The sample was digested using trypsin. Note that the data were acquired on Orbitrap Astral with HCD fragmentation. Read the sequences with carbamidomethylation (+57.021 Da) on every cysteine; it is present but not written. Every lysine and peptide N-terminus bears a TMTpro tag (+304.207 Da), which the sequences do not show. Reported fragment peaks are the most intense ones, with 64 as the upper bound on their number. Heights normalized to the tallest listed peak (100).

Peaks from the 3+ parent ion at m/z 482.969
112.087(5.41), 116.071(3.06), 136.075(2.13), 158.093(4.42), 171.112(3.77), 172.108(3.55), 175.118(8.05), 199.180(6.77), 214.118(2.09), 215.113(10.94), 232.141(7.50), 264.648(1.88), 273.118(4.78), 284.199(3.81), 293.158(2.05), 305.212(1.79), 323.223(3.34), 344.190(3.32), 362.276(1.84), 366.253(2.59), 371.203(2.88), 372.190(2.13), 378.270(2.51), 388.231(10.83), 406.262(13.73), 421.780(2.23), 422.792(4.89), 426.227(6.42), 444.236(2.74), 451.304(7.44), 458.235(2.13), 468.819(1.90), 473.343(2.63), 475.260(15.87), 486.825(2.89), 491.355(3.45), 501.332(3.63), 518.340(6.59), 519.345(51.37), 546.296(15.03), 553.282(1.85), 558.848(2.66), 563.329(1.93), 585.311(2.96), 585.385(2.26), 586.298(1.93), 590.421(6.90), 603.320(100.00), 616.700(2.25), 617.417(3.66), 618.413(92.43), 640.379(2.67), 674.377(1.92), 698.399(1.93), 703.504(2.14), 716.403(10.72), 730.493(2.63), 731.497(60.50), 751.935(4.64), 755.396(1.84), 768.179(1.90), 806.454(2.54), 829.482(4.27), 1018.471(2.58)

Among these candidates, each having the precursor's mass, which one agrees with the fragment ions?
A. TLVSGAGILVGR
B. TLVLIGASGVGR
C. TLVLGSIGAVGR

TLVLIGASGVGR, choice B.

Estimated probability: 0.99
Marked peaks:
* 112.087 = imm(R-NH3)
* 158.093 = y(1)-NH3
* 171.112 = int. IG
* 175.118 = y(1)
* 214.118 = int. GVG
* 215.113 = y(2)-NH3
* 232.141 = y(2)
* 264.648 = y(6)-H2O 2+
* 273.118 = int. GASG
* 284.199 = int. LIG
* 293.158 = y(7)-H2O 2+
* 305.212 = tag ion
* 371.203 = y(4)-NH3
* 378.270 = a(1)
* 388.231 = y(4)
* 406.262 = b(1)
* 458.235 = y(5)-NH3
* 475.260 = y(5)
* 491.355 = a(2)
* 501.332 = b(2)-H2O
* 519.345 = b(2)
* 546.296 = y(6)
* 585.311 = y(7)-H2O
* 586.298 = y(7)-NH3
* 590.421 = a(3)
* 603.320 = y(7)
* 618.413 = b(3)
* 698.399 = y(8)-H2O
* 703.504 = a(4)
* 716.403 = y(8)
* 731.497 = b(4)
* 829.482 = y(9)